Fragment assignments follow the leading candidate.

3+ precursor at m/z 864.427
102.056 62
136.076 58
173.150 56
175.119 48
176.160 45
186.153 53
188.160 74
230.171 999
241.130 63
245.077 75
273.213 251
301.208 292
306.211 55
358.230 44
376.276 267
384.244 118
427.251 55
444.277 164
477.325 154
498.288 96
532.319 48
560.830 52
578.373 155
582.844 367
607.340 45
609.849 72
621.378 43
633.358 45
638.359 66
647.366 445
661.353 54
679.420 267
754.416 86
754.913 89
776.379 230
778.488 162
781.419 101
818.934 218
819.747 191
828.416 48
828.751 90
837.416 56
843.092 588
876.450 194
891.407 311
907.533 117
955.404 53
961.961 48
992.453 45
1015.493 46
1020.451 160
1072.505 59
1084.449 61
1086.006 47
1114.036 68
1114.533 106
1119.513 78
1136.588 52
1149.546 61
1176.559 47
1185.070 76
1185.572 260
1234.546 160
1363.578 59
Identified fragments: y1+ at 376.276; y2+ at 477.325; y3+ at 578.373; y4+ at 679.420; y5+ at 778.488; y6+ at 907.533; y7++ at 532.319; y8++ at 582.844; y9++ at 647.366; y11++ at 754.416; y12++ at 818.934; y13++ at 876.450; y15++ at 1015.493; b1+ at 301.208; b6+ at 955.404; b7+ at 1084.449; y9-H2O++ at 638.359; b2-CH4SO+ at 384.244; b3-CH4SO+ at 498.288; b4-CH4SO+ at 661.353; b5-CH4SO+ at 776.379; b6-CH4SO+ at 891.407; b7-CH4SO+ at 1020.451; b8-CH4SO+ at 1119.513; b9-CH4SO+ at 1234.546; a1+ at 273.213; parent-CH4SO+++ at 843.092; immonium E at 102.056; immonium Y at 136.076; intact tag at 230.171; y11++ isotope at 754.913
Sequence: [TMT6plex]-AM[Oxidation]NYDDEVDETREVTTTK[TMT6plex] (0.99)
Monoisotopic mass: 2590.2474 Da
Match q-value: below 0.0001
From protein: Titin (Ttn, A2ASS6)
Residues: 33010-33027
Neutral mass: 2590.259 Da

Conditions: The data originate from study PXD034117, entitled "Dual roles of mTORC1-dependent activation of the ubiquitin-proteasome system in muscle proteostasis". The sample originates from Mus musculus. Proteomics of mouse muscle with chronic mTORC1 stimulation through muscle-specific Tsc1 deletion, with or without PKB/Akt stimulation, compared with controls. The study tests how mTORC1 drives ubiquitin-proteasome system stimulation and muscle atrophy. Conditions of this sample: material: skeletal muscle. Protease for the digest: trypsin. Spectra were acquired on Q Exactive HF.